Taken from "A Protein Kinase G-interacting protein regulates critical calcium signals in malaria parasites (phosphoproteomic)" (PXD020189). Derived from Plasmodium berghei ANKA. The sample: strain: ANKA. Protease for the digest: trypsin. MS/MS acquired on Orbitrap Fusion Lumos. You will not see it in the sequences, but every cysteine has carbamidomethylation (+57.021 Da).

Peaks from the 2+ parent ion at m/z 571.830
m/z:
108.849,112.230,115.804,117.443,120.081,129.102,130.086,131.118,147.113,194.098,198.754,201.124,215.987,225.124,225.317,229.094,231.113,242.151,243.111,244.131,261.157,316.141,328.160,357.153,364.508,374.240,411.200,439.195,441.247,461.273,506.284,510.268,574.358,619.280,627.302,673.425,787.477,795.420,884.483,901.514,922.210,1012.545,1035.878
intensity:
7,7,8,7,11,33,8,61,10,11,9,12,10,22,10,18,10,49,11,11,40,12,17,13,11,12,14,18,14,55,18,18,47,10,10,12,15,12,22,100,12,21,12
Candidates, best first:
1) LQNNVLSINK, probability 99%
Elemental formula: C49H87N15O16
Calculated mass: 1141.6455 Da
Explained intensity: 67%
Cleavages seen: 8 of 9
Organism: Plasmodium berghei
Order not fixed by the main ion series: L1-Q2
Annotation:
mz,ion
147.113,y1
261.157,y2
374.240,y3
461.273,y4
574.358,y5
673.425,y6
787.477,y7
901.514,y8
242.151,b2
129.102,y1-H2O
130.086,y1-NH3
244.131,y2-NH3
884.483,y8-NH3
1012.545,y9-NH3
506.284,y9-H2O 2+
225.124,b2-NH3
201.124,internal LS
229.094,internal NN
243.111,internal QN
328.160,internal NNV
357.153,internal QNN
441.247,internal NNVL